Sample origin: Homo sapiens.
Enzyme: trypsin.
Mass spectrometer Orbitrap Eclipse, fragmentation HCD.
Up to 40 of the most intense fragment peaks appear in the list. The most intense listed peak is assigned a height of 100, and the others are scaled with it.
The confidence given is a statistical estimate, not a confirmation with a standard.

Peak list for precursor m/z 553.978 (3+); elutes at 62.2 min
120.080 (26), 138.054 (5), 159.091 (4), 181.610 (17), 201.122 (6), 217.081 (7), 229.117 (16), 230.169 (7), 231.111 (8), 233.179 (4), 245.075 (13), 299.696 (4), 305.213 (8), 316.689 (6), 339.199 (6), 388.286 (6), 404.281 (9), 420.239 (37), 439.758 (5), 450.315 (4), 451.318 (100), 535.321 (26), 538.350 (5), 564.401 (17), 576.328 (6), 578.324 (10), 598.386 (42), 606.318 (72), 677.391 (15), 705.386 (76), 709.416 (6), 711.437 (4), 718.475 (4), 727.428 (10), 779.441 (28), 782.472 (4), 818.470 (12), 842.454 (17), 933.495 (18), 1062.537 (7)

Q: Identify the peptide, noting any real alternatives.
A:
  (tmtpro)-DWVLN(deam)EFK(tmtpro) - 0.99

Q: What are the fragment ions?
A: 120.080 (Imm-F), 159.091 (Imm-W), 201.122 (internal LN(deam)-CO), 217.081 (internal N(deam)E-CO), 229.117 (internal LN(deam)), 245.075 (internal N(deam)E), 299.696 (y2++), 305.213 (whole tag), 420.239 (b1+), 451.318 (y1+), 578.324 (a2+), 598.386 (y2+), 606.318 (b2+), 677.391 (a3+), 705.386 (b3+), 709.416 (y3-H2O+), 727.428 (y3+), 818.470 (b4+), 842.454 (y4+), 933.495 (b5+), 1062.537 (b6+)

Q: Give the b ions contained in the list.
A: b1, b2, b3, b4, b5 and b6.

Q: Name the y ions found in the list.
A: y1, y2, y3 and y4.

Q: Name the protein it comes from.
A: Probable ATP-dependent RNA helicase DDX5 (DDX5, P17844), residues 381 to 388.